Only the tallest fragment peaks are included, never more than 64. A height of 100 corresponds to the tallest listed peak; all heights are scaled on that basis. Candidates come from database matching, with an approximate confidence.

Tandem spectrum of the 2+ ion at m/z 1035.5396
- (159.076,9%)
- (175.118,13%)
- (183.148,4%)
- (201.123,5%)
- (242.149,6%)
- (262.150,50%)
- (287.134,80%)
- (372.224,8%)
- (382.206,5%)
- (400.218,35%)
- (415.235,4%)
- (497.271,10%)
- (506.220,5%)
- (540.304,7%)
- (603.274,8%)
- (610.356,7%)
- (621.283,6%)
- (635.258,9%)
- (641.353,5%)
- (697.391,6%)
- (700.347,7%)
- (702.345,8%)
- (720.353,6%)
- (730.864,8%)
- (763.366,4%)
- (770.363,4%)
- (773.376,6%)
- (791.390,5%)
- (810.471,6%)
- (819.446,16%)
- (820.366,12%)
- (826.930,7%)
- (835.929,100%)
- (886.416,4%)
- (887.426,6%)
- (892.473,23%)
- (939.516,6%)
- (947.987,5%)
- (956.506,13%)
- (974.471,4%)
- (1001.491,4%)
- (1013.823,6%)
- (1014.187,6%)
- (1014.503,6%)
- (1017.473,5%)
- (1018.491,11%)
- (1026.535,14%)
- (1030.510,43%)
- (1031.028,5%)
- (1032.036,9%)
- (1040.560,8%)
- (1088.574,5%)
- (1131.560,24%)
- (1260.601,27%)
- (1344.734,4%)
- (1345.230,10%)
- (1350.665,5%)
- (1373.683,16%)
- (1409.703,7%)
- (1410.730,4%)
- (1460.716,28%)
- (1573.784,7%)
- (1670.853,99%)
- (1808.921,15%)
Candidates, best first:
  SAQLPISLETPIGKEEDSR: 99%
Modified residues: none
Theoretical neutral mass: 2069.0641 Da
Precursor mass error: +0.3 ppm
Share of listed intensity explained: 78%
Bond coverage: 13 of 18
Stretches of unproven order: S1-A2, P11-K14, E16-D17
Annotated peaks:
y15^2+ 835.929
y15 1670.853
b3 287.134
y2 262.150
y9 1030.510
b4 400.218
y13 1460.716
y11 1260.601
y10 1131.560
y16^2+ 892.473
y12 1373.683
b17 1808.921
precursor-H2O^2+ 1026.535
y1 175.118
y17^2+ 956.506
b5 497.271
b2 159.076
y5 635.258
y13^2+ 730.864
b10 1040.560
a4 372.224
y14 1573.784
y15-H2O^2+ 826.930
internal PISLE 540.304
b6 610.356
b9 939.516
b8 810.471
b7 697.391
internal QL 242.149
b4-H2O 382.206
y4 506.220
internal IS 201.123
y17-NH3^2+ 947.987

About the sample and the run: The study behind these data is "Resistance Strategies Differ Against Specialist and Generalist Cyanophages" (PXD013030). Conditions of this sample: organism: Synechococcus; treatment: cyanophage infection. Proteins were subjected to digestion with trypsin. Data were collected with HCD fragmentation on Q Exactive.